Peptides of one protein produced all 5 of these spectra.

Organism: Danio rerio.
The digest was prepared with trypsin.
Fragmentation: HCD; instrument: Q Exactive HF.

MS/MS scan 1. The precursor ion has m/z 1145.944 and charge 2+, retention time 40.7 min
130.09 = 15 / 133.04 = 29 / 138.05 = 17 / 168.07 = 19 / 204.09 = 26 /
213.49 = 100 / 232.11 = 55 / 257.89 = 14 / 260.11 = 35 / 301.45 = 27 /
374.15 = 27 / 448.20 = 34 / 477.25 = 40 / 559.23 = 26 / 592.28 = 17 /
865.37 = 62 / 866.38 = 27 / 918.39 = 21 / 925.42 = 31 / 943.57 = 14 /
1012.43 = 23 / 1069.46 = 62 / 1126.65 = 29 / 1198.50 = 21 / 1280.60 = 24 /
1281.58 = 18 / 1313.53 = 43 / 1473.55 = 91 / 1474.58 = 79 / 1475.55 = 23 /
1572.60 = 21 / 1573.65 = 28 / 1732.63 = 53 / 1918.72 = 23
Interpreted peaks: 477.25 y4+; 592.28 y5+ +D; 865.37 y8+ +GSE; 1012.43 y9+ +F; 1069.46 y10+ +G; 1198.50 y11+ +E; 1313.53 y12+ +D; 1473.55 y13+ +C(cam); 1572.60 y14+ +V; 1732.63 y15+ +C(cam); 260.11 b2+ +C(cam)V; 374.15 b3+ +N; 559.23 b5+ +GQ; 130.09 y1-NH3+; 133.04 a1+; 232.11 a2+
Assignment: C(cam)VNGQC(cam)VC(cam)DEGFGSEDC(cam)GLK - 99%

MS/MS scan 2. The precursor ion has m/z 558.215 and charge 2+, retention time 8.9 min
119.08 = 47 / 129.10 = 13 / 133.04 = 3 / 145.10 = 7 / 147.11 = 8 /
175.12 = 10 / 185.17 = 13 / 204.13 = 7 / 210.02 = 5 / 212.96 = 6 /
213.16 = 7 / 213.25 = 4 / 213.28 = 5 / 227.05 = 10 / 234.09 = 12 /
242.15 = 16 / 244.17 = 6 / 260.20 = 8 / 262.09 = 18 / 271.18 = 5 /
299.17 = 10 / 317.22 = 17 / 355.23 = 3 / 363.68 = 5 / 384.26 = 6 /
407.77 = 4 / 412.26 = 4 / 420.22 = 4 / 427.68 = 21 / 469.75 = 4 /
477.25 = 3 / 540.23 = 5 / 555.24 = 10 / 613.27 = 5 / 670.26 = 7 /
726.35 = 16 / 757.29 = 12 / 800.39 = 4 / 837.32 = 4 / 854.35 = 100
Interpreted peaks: 175.12 y1+ +R; 555.24 y4+ +C(cam)YG; 670.26 y5+ +D; 757.29 y6+ +S; 854.35 y7+ +P; 427.68 y7++; 262.09 b2+ +TC(cam); 837.32 y7-NH3+; 234.09 a2+; 133.04 Imm-C(cam)
Assignment: TC(cam)PSDC(cam)YGR - 99%

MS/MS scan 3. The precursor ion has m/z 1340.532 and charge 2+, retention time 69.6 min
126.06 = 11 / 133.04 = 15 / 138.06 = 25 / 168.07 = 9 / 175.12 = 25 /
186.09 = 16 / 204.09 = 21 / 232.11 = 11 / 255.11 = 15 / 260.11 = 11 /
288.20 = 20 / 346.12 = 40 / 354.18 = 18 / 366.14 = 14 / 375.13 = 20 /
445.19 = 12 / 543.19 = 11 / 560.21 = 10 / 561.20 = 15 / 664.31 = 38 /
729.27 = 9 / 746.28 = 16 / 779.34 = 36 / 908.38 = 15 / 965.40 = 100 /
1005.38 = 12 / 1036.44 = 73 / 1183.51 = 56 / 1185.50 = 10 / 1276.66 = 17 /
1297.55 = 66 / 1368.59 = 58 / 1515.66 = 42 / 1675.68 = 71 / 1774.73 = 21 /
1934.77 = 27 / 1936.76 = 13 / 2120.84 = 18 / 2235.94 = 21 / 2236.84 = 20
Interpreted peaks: 175.12 y1+ +R; 288.20 y2+ +L; 664.31 y5+ +C(cam)SE; 779.34 y6+ +D; 908.38 y7+ +E; 965.40 y8+ +G; 1036.44 y9+ +A; 1183.51 y10+ +F; 1297.55 y11+ +N; 1368.59 y12+ +A; 1515.66 y13+ +F; 1675.68 y14+ +C(cam); 1934.77 y16+ +C(cam)V; 2120.84 y18+ +GE; 186.09 b2+ +GQ; 346.12 b3+ +C(cam); 445.19 b4+ +V; 560.21 b5+ +D; 746.28 b7+ +GE; 1005.38 b9+ +C(cam)V; 543.19 b5-NH3+; 232.11 C(cam)V-CO internal; 260.11 C(cam)V internal; 375.13 C(cam)VD internal; 133.04 Imm-C(cam)
Assignment: GQC(cam)VDGEC(cam)VC(cam)FANFAGEDC(cam)SELR - 99%

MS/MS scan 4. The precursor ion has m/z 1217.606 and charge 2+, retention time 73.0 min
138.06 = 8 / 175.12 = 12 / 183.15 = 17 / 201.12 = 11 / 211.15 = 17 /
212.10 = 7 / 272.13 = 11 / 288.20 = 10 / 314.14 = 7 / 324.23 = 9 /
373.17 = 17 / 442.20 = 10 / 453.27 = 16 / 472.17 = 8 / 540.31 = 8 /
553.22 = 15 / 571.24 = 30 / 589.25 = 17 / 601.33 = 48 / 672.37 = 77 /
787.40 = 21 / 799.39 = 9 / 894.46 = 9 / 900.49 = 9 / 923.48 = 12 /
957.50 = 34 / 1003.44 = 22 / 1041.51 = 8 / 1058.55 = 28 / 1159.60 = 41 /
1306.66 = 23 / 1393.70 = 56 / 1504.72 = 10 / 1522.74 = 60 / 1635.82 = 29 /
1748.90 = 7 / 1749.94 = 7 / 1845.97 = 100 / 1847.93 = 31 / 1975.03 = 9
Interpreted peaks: 175.12 y1+ +R; 288.20 y2+ +L; 601.33 y5+ +PSE; 672.37 y6+ +A; 787.40 y7+ +D; 900.49 y8+ +L; 957.50 y9+ +G; 1058.55 y10+ +T; 1159.60 y11+ +T; 1306.66 y12+ +F; 1393.70 y13+ +S; 1522.74 y14+ +E; 1635.82 y15+ +I; 1748.90 y16+ +I; 1845.97 y17+ +P; 923.48 y17++; 1975.03 y18+ +E; 272.13 b3+ +GDV; 373.17 b4+ +T; 589.25 b6+ +SE; 799.39 b8+ +PI; 1041.51 b10+ +IE; 1504.72 y14-H2O+; 442.20 b5-H2O+; 571.24 b6-H2O+; 894.46 b9-H2O+; 183.15 PI-CO internal; 201.12 VT internal; 211.15 PI internal; 314.14 SEP internal; 324.23 PII internal; 453.27 EPII internal
Assignment: GDVTSEPIIESFTTGLDAPSELR - 99%

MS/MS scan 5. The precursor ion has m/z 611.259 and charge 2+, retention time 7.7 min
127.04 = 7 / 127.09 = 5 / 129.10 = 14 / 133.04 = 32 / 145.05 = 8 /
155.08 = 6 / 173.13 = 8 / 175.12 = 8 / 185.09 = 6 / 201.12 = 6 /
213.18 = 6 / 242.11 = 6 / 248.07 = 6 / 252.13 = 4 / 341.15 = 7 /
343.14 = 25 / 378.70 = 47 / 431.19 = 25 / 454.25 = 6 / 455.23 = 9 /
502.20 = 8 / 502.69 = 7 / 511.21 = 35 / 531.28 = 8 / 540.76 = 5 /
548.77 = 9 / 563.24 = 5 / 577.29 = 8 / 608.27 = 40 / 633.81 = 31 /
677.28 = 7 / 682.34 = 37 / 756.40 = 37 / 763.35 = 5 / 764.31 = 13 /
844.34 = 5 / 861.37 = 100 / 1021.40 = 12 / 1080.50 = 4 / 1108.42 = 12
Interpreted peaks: 175.12 y1+ +R; 563.24 y4+ +C(cam)NN; 677.28 y5+ +N; 764.31 y6+ +S; 861.37 y7+ +P; 431.19 y7++; 1021.40 y8+ +C(cam); 511.21 y8++; 1108.42 y9+ +S; 201.12 b2+ +IS; 844.34 y7-NH3+; 502.20 y8-H2O++; 502.69 y8-NH3++; 343.14 b3-H2O+; 173.13 a2+; 185.09 PS internal; 248.07 SC(cam) internal; 133.04 Imm-C(cam)
Assignment: ISC(cam)PSNC(cam)NNR - 99%

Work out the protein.
Tenascin isoform X1 (tnca, A0AB32TRK9).